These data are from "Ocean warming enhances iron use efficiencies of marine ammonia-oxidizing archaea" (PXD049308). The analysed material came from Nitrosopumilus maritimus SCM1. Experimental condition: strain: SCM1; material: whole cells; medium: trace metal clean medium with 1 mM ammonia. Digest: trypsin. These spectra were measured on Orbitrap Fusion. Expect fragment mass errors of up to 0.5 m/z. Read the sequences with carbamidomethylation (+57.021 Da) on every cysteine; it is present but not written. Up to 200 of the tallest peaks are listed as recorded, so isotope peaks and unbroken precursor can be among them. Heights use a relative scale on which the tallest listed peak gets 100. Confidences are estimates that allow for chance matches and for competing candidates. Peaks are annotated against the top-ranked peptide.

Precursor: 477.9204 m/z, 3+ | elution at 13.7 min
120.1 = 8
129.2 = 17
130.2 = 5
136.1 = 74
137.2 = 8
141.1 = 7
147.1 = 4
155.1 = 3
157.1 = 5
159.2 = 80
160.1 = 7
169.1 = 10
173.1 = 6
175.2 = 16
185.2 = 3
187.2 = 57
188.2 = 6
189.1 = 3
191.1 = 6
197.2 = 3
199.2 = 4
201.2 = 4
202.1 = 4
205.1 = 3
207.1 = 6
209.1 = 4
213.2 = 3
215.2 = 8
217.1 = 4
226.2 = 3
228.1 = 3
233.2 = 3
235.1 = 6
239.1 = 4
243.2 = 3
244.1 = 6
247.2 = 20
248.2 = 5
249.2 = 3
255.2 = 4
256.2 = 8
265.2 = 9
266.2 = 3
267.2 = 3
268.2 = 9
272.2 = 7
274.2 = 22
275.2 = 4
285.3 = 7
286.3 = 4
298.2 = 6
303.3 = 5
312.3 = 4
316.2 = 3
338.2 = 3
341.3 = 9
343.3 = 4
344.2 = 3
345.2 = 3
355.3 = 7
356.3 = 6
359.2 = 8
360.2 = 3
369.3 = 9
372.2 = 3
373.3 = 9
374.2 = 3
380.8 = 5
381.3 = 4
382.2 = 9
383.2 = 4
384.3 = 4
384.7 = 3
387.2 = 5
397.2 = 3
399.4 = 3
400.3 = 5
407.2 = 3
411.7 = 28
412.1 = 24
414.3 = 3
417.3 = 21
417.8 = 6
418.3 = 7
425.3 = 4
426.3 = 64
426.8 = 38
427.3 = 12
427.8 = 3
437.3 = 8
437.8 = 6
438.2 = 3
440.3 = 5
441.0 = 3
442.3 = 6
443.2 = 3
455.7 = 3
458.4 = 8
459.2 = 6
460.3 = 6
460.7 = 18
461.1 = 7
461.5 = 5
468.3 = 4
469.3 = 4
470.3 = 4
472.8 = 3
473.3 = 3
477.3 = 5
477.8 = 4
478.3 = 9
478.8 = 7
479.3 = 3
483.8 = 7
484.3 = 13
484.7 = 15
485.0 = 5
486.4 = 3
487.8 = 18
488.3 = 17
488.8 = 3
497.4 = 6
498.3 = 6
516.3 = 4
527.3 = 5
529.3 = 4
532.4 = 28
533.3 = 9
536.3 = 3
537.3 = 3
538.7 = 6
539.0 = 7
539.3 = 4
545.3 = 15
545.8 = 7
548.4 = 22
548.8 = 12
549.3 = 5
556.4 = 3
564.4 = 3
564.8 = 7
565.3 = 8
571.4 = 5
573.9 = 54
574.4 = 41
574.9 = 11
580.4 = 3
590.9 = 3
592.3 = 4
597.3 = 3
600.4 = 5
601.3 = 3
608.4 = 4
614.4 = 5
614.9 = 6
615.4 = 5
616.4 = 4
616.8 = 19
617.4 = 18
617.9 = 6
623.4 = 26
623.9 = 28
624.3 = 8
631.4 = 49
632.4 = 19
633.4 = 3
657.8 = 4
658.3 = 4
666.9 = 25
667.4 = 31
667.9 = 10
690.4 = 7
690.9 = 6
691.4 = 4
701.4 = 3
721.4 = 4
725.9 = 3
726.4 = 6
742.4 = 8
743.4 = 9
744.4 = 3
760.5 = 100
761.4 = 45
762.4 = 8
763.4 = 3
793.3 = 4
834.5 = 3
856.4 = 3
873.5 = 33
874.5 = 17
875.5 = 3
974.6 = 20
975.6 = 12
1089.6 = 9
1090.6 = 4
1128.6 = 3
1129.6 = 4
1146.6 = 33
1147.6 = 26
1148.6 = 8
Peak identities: [(175.2, "y1 +R"), (303.3, "y2 +K"), (417.3, "y3 +N"), (532.4, "y4 +D"), (631.4, "y5 +V"), (760.5, "y6 +E"), (873.5, "y7 +I"), (437.3, "y7^2+"), (974.6, "y8 +T"), (487.8, "y8^2+"), (1089.6, "y9 +D"), (545.3, "y9^2+"), (1146.6, "y10 +G"), (573.9, "y10^2+"), (623.4, "y11^2+ +V"), (666.9, "y12^2+ +S"), (187.2, "b2 +VS"), (343.3, "b4 +VG"), (458.4, "b5 +D"), (743.4, "y6-NH3"), (169.1, "b2-H2O"), (268.2, "b3-H2O"), (159.2, "a2"), (533.3, "y4 M+1"), (632.4, "y5 M+1"), (744.4, "y6-NH3 M+1"), (761.4, "y6 M+1"), (874.5, "y7 M+1"), (975.6, "y8 M+1"), (1090.6, "y9 M+1"), (1147.6, "y10 M+1")]
Putative peptide: VSVGDTIEVDNKR
How sure: confident
Chemical formula: C59H102N18O23; Theoretical neutral mass: 1430.7365 Da; Precursor mass error: +2.0 ppm; Matched intensity: 38%; Backbone bonds with an ion: 12 of 12; Organism: Nitrosopumilus maritimus; Order not shown by the fragments: none